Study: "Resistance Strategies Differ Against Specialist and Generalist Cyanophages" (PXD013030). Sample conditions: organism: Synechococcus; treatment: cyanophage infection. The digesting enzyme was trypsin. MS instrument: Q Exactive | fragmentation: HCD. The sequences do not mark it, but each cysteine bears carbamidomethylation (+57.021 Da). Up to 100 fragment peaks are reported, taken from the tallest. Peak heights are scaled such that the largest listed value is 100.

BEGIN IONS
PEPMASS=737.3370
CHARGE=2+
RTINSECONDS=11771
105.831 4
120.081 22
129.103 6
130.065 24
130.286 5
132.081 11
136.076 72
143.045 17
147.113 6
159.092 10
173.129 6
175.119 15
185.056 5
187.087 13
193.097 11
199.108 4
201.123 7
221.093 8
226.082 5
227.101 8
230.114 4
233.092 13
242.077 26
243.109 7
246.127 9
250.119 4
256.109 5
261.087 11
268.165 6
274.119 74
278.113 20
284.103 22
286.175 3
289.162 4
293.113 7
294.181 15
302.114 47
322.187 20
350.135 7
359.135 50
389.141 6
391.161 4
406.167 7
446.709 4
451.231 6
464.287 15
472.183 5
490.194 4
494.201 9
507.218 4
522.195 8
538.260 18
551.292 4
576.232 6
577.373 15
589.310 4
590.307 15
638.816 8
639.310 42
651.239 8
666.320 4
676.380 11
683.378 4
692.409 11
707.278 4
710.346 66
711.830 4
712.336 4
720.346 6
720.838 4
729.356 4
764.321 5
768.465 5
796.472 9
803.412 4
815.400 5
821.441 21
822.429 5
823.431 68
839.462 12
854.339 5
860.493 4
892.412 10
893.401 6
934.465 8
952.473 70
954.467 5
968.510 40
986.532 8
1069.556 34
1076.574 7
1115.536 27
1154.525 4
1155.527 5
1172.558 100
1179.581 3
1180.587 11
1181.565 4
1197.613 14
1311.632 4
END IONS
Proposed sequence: DWGYELATSEFR 0.99
Chemical formula: C67H92N16O22; Precursor mass error: +1.5 ppm; Backbone bonds with an ion: 10 of 11; Observed mass: 1472.659 Da; Residues the ladder does not order: D1-W2
Fragment ions: 120.081 (Imm-F) | 136.076 (Imm-Y) | 159.092 (Imm-W) | 175.119 (y1) | 193.097 (internal GY-28) | 221.093 (internal GY) | 268.165 (internal LAT-18) | 274.119 (a2) | 284.103 (b2-18) | 286.175 (internal LAT) | 293.113 (internal YE) | 302.114 (b2) | 322.187 (y2) | 350.135 (internal GYE) | 359.135 (b3) | 451.231 (y3) | 494.201 (a4) | 522.195 (b4) | 538.260 (y4) | 639.310 (y5) | 651.239 (b5) | 710.346 (y6) | 764.321 (b6) | 823.431 (y7) | 934.465 (y8-18) | 952.473 (y8) | 1115.536 (y9) | 1155.527 (y10-17) | 1172.558 (y10)